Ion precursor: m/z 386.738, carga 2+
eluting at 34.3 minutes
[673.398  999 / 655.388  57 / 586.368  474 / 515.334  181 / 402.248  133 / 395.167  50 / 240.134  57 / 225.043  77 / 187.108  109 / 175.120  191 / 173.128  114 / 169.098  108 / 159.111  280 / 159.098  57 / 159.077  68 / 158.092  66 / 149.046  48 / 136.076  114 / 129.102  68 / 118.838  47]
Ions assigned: 175.12 y1 +R | 402.25 y3 +QV | 515.33 y4 +L | 586.37 y5 +A | 673.40 y6 +S | 187.11 b2 +VS | 158.09 y1-NH3 | 655.39 y6-H2O | 169.10 b2-H2O | 240.13 b3-H2O | 159.11 a2 | 159.08 internal SA
Sequence: VSALQVR
Assignment confidence: confident, 99%
Modified residues: none
Molecular formula: C33H61N11O10
Monoisotopic mass: 771.4603 Da
Intensity explained: 83%
Cleavages seen: 5 of 6
Protein's organism: Homo sapiens
Order not shown by the fragments: Q5-V6

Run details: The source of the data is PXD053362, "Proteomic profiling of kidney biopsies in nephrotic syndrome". Species sampled: Homo sapiens. Recorded for this sample: material: laser-microdissected kidney biopsy tissue (FFPE); clinical group: idiopathic nephrotic syndrome. The digesting enzyme was trypsin. Spectra were recorded on Orbitrap Exploris 480 using HCD fragmentation.